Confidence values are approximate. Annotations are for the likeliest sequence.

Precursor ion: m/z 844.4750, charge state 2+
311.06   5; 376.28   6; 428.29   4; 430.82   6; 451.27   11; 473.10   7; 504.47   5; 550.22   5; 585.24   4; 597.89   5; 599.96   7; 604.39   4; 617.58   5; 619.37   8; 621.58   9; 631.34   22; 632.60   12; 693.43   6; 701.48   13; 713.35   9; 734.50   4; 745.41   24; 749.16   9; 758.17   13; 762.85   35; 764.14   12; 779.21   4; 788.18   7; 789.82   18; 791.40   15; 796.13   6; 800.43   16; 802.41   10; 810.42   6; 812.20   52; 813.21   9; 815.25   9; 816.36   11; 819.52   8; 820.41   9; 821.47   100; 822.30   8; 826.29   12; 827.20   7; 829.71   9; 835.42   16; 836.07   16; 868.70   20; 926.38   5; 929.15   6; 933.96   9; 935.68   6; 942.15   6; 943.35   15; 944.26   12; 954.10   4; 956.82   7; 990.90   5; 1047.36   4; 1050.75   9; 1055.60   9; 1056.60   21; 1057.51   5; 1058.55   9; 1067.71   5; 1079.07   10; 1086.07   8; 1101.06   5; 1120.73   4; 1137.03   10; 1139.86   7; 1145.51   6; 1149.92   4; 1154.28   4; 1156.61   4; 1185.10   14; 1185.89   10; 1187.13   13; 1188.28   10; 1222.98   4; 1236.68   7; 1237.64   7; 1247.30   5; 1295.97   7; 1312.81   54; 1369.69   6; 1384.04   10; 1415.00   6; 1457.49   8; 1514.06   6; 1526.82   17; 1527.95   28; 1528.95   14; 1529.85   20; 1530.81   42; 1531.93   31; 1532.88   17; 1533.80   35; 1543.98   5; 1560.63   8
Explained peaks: y_11 = 1312.81; b_4 = 745.41; y_5 = 631.34; y_9 = 1056.60; p-H2O++ = 835.42; y_8 = 943.35; b_3 = 632.60; y_7 = 815.25; b_1 = 376.28; b_2 = 504.47; a_3 = 604.39
Shortlist: {"(+304.21)-AQQIQALQS(+27.99)NVR": 0.85}
Mods: a TMTpro tag on the N-terminus and formylation on S9; Share of listed intensity explained: 16%; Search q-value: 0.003; Protein: Fibrinogen alpha chain (Fga, E9PV24); Protein positions: 150-161; Neutral mass: 1686.935 Da; Order not shown by the fragments: A6-L7, Q8-R12

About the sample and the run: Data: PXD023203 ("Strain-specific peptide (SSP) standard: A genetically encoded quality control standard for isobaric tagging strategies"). Organism(s): Mus musculus. A TMTpro 16-plex reference sample built from liver proteomes of eight genetically divergent mouse strains serves as a standard to measure reporter-ion interference, using peptides carrying strain-specific missense variants. The same mixed standard was injected in triplicate with three acquisition methods (high-resolution MS2, SPS-MS3, real-time-search MS3), each with and without FAIMS ion mobility. Recorded for this sample: material: liver; mixed channels: liver from 8 mouse strains (129S1/SvImJ, A/J, C57BL/6J, CAST/EiJ, NOD/ShiLtJ, NZO/HlLtJ, PWK/PhJ, WSB/EiJ). Protease used: trypsin. MS instrument: Orbitrap Eclipse | fragmentation: CID. The fragment scans are low resolution (about ±0.5 m/z).